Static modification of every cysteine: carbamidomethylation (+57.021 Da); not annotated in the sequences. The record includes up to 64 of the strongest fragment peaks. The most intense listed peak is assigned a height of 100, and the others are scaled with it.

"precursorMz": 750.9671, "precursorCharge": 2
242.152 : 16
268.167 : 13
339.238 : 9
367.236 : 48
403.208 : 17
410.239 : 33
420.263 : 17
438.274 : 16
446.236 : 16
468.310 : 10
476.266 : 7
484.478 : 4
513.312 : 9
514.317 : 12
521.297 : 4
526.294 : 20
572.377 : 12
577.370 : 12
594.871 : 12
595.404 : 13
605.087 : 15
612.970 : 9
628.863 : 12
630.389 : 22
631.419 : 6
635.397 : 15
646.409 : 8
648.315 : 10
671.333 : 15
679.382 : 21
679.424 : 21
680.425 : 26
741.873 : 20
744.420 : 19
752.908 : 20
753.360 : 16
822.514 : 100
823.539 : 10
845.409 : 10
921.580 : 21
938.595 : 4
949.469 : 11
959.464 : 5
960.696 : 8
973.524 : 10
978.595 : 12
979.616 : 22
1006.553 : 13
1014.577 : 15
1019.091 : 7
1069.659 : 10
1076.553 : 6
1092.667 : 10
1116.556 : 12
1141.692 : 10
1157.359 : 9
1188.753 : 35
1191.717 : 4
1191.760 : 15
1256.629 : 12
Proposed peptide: GALAPLGVPVLGALPR
Confidence: 0.90
Modified residues: none
Calculated monoisotopic mass: 1499.9188 Da
Mass error: +0.6 ppm
Intensity explained: 30%
Backbone bonds with an ion: 7 of 15
Organism: Brucella abortus
Precursor neutral mass: 1499.920 Da
Residues the ladder does not order: G1-L3, P9-L11, G12-R16
Annotated peaks:
b3: 242.152
b5: 410.239
y5: 513.312
y12++: 594.871
y13++: 630.389
b8: 679.424
y8: 822.514
y9: 921.580
y10: 978.595
y12: 1188.753

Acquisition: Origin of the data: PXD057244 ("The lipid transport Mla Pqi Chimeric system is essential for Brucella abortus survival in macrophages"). This one is from Brucella abortus. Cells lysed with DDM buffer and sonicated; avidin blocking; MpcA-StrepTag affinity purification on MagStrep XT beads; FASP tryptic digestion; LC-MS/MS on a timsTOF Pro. Sample conditions: material: cell lysate; extract: Strep-tag affinity pull-down of MpcA (MagStrep XT beads). The peptides result from digestion with trypsin. Measured on timsTOF Pro.